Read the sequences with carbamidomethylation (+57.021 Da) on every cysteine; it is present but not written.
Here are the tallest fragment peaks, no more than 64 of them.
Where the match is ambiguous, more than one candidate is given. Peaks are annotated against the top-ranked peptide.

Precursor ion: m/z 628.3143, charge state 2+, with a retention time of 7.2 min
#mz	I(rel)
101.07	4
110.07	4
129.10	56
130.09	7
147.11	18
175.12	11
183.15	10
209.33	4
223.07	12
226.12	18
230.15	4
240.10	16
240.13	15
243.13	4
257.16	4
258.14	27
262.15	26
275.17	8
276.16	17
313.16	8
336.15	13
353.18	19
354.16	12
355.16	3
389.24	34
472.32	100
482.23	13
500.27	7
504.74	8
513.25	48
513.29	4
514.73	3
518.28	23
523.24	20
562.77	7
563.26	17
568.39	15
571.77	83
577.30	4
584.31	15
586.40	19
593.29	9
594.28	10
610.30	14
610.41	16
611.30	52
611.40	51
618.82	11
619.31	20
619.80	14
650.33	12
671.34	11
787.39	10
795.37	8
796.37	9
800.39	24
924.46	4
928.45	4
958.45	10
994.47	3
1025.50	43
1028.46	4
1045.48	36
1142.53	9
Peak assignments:
110.07	imm H
175.12	y1
183.15	a2
262.15	y2
514.73	y9-NH3^2
523.24	y9^2
562.77	y10-H2O^2
563.26	y10-NH3^2
571.77	y10^2
619.31	precursor-H2O^2
619.80	precursor-NH3^2
650.33	y5
787.39	y6
958.45	y8
994.47	b9
1028.46	y9-NH3
1045.48	y9
1142.53	y10
Proposed peptide: LPSGNHMKESR
Confidence: 0.99
Theoretical neutral mass: 1254.6139 Da | Precursor mass error: +0.1 ppm | Explained intensity: 27% | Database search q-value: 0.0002 | Protein's organism: Homo sapiens | Precursor neutral mass: 1254.614 Da | Stretches of unproven order: G4-N5, M7-E9

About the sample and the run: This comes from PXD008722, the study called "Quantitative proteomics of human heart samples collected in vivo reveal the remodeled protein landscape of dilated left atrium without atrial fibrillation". Sample origin: Homo sapiens. Conditions of this sample: material: right atrium biopsy; clinical group: mitral valve regurgitation; fraction: 9. Proteins were proteolysed with trypsin. Measured on Q Exactive (HCD).